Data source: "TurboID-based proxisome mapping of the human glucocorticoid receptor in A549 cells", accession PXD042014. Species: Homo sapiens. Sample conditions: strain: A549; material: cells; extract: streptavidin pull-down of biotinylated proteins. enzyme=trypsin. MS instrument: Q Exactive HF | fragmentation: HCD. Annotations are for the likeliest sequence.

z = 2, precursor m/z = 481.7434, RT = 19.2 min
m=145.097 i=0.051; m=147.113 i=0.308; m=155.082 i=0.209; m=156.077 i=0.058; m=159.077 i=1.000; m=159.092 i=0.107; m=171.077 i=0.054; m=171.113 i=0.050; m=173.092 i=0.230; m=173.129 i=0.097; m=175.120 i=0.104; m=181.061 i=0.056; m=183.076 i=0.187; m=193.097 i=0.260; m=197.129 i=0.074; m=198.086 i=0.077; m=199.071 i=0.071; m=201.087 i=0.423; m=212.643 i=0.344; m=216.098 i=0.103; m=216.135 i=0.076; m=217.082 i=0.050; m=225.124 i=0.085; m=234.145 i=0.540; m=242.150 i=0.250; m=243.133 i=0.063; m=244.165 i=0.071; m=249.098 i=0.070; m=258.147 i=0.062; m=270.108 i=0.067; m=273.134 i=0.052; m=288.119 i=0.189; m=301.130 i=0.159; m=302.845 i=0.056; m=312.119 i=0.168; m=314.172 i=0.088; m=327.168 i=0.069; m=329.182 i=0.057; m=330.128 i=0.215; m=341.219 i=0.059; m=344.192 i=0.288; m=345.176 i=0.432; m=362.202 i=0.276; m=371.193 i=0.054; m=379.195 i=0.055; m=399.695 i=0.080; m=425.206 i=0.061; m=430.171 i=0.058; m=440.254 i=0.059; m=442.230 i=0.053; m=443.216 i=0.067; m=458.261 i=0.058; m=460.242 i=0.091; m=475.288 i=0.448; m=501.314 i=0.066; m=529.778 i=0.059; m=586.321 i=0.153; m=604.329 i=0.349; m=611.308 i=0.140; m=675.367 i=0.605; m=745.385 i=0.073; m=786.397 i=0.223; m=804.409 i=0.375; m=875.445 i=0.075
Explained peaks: y1+ = 147.11; y2+ = 234.15; y3+ = 362.20; y4+ = 475.29; y5+ = 604.33; y6+ = 675.37; y7+ = 804.41; y8+ = 875.45; b2+ = 159.08; b3+ = 288.12; y2-H2O+ = 216.14; y3-H2O+ = 344.19; y3-NH3+ = 345.18; y4-NH3+ = 458.26; y5-H2O+ = 586.32; y6-H2O++ = 329.18; y7-H2O+ = 786.40; b3-H2O+ = 270.11; AE-CO internal = 173.09; AE-H2O internal = 183.08; QS-H2O internal = 198.09; AE internal = 201.09; QS internal = 216.10; EL-H2O internal = 225.12; LQ internal = 242.15; EL internal = 243.13; EAE-H2O internal = 312.12; AEL internal = 314.17; EAE internal = 330.13; ELQ internal = 371.19; AELQ internal = 442.23; EAEL internal = 443.22
Candidate: SAEAELQSK
P(correct): 99%
Also possible: nothing close
PTMs: none; Chemical formula: C39H67N11O17; Intensity explained: 72%; Bonds covered: 8 of 8; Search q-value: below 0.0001; Protein: Plectin (PLEC, Q15149); Location: 1710-1718; Stretches of unproven order: none